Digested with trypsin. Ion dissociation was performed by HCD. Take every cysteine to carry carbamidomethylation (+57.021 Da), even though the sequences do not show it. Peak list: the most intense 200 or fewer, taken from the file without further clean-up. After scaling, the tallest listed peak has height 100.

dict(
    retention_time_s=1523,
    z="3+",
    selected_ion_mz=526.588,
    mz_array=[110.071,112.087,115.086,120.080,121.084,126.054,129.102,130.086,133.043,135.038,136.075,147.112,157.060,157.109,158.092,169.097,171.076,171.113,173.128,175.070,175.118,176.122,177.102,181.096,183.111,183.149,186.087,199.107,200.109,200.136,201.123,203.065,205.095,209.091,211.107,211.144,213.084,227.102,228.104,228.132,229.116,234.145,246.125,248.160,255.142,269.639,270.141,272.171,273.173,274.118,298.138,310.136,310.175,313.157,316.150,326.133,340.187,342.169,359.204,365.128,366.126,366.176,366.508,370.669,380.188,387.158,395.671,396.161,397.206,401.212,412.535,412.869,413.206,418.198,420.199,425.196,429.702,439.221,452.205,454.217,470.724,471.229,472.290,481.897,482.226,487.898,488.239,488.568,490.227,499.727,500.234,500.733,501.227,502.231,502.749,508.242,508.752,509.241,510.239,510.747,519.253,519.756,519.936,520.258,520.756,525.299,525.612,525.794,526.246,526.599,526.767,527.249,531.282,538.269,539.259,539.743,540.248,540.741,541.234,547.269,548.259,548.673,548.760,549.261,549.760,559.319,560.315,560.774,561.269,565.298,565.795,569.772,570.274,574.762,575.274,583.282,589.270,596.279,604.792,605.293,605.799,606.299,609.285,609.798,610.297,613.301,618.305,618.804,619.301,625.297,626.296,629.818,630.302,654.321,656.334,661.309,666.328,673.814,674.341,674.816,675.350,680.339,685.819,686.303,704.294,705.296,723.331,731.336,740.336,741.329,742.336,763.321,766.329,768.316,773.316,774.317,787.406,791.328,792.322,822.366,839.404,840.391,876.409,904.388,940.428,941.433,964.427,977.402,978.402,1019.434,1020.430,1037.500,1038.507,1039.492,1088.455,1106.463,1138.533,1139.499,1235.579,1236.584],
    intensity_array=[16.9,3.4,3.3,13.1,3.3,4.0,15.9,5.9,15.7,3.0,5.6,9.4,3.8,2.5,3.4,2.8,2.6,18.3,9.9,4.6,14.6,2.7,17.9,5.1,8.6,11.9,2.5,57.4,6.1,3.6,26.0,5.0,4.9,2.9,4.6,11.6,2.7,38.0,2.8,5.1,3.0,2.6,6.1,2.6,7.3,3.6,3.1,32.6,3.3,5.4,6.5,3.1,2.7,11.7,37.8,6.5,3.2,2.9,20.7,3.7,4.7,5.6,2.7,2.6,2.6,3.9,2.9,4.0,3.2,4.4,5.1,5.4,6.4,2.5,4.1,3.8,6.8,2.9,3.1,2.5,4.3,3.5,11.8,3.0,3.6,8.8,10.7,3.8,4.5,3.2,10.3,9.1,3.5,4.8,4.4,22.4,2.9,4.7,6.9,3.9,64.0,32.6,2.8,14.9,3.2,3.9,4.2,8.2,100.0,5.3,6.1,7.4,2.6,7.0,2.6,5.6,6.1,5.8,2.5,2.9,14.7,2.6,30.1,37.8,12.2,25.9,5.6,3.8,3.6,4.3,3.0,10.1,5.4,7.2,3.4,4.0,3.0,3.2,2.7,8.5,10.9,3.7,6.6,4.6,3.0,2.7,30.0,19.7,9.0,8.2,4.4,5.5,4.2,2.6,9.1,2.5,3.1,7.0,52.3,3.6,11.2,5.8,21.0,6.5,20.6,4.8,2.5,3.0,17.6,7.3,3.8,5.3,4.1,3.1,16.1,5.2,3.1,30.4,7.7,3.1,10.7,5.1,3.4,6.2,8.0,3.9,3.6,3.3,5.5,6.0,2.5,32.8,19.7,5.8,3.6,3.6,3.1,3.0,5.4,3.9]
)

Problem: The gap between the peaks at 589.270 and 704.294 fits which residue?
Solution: Delta = 115.024; match: aspartate (D) (residue mass 115.027).

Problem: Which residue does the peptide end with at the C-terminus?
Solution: That is arginine (R).

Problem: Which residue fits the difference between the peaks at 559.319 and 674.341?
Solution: The spacing of 115.022 matches aspartate (D), whose residue mass is 115.027.

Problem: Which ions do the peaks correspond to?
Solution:
175.118  y1
272.171  y2
359.204  y3
472.290  y4
559.319  y5
674.341  y6
502.231  b5
589.270  b6
704.294  b7
791.328  b8
396.161  b8^2
1019.434  b10
1106.463  b11
157.109  y1-H2O
158.092  y1-NH3
255.142  y2-NH3
228.132  y4-NH3^2
656.334  y6-H2O
680.339  y13-NH3^2
773.316  b8-H2O
387.158  b8-H2O^2
1088.455  b11-H2O
561.269  a6
298.138  internal DSL-H2O
316.150  internal DSL
112.087  Imm-R-NH3
176.122  y1 13C
273.173  y2 13C
675.350  y6 13C
705.296  b7 13C
774.317  b8-H2O 13C
1020.430  b10 13C

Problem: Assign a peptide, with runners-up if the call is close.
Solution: {"SNRGSSDSLDSLSPR": 0.99}

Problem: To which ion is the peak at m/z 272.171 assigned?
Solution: The peak at m/z 272.171 is the ion y2, which here means the last 2 residues (PR), charge 1+.

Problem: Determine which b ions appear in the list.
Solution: b5, b6, b7, b8, b10 and b11.

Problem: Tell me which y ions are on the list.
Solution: y1, y2, y3, y4, y5 and y6.